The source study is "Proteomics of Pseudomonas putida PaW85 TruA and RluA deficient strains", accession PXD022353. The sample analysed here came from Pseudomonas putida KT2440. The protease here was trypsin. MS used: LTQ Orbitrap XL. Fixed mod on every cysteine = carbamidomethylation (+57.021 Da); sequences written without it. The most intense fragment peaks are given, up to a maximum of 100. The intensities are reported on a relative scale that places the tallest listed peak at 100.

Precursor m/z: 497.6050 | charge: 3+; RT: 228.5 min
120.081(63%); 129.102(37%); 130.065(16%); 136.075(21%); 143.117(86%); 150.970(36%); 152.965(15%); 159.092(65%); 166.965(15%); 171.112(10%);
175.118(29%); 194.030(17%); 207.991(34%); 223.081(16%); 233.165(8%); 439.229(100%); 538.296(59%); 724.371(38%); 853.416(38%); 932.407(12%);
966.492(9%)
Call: GLGPSLIEWVTYR - confident, 99%
Mods: none
Formula: C70H107N17O19
Theoretical neutral mass: 1489.7929 Da
Precursor mass error: +0.2 ppm
Intensity explained: 63%
Backbone bonds with an ion: 7 of 12
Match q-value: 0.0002
Measured neutral mass: 1489.793 Da
Ions assigned:
  175.118 y1
  439.229 y3
  538.296 y4
  724.371 y5
  853.416 y6
  966.492 y7
  171.112 b2
  143.117 a2
  136.075 imm(Y)
  159.092 imm(W)